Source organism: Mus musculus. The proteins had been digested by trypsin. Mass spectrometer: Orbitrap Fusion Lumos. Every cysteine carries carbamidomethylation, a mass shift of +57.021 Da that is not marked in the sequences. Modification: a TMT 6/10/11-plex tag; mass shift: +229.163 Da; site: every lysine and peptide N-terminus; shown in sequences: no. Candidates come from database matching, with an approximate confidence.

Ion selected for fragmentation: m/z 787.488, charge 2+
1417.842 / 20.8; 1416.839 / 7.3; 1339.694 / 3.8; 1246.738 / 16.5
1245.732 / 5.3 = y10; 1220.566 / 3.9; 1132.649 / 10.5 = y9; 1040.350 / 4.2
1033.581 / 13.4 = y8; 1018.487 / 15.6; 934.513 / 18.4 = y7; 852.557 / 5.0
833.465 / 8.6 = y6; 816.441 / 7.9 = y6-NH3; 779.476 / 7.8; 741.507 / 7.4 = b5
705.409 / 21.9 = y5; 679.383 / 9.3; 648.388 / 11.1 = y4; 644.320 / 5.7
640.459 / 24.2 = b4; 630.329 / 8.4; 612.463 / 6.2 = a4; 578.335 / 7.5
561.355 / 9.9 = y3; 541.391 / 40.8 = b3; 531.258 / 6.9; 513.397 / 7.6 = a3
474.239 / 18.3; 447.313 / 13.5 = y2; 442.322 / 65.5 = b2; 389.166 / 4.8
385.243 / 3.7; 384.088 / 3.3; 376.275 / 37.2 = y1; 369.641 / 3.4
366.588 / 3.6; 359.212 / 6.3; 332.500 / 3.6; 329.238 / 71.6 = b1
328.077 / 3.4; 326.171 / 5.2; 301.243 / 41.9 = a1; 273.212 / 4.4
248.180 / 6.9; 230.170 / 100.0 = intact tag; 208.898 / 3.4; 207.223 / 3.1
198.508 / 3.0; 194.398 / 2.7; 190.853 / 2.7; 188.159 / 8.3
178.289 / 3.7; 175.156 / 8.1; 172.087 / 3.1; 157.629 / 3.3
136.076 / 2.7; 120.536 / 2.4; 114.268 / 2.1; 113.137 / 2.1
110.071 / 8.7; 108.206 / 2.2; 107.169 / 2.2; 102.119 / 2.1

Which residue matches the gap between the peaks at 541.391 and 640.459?
Spacing 99.068 -> valine (V), residue mass 99.068.

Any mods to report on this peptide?
No reportable modification.

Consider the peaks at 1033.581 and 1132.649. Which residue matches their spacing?
The gap equals 99.068 and corresponds to valine (V), which has a residue mass of 99.068.

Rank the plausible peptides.
VLVVTQGSNAK (prob. 0.99)

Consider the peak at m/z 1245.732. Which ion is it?
You are looking at y10 at m/z 1245.732, which corresponds to the last 10 residues (LVVTQGSNAK), charge 1+.

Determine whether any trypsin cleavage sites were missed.
No missed cleavages.

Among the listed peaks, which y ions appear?
y1, y2, y3, y4, y5, y6, y7, y8, y9 and y10.